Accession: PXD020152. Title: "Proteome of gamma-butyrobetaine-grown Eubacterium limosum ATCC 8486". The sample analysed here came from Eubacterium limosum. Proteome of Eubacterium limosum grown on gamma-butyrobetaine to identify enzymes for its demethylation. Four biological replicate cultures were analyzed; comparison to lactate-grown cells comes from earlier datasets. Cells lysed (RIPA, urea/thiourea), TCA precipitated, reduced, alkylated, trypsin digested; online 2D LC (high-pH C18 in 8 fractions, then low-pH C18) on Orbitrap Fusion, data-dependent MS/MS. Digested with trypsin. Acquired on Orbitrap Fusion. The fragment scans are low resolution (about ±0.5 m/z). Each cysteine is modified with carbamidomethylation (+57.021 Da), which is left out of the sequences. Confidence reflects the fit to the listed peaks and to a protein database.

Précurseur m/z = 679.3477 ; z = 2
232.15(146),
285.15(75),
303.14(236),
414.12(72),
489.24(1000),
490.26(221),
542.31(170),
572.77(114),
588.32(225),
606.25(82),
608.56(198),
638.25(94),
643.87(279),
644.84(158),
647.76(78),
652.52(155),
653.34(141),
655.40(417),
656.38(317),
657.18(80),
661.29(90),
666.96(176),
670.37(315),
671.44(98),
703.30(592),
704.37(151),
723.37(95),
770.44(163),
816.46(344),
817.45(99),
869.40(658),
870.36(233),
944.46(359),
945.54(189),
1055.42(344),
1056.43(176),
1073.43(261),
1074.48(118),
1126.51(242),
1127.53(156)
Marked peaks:
y2 232.15
y3 303.14
b5 414.12
y4 489.24
y4 M+1 490.26
b6 542.31
y10(2+) 572.77
y5 588.32
y11(2+) 608.56
b7-17 638.25
y12(2+) 643.87
b7 655.40
p-18(2+) 670.37
y6 703.30
y6 M+1 704.37
b8 770.44
y7 816.46
y7 M+1 817.45
b9 869.40
b9 M+1 870.36
y8 944.46
y8 M+1 945.54
b10 1055.42
y9 1073.43
y9 M+1 1074.48
b11 1126.51
Best hit: AAAAEQLDVWAGR - high, 99%
PTMs: none
Precursor mass error: +1.6 ppm
Intensity explained: 79%
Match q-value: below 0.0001
Source protein: Signal recognition particle receptor FtsY (ftsY, A0AAC9W3V3)
Protein's organism: Eubacterium limosum
Neutral mass: 1356.681 Da
Order taken from the database: G12-R13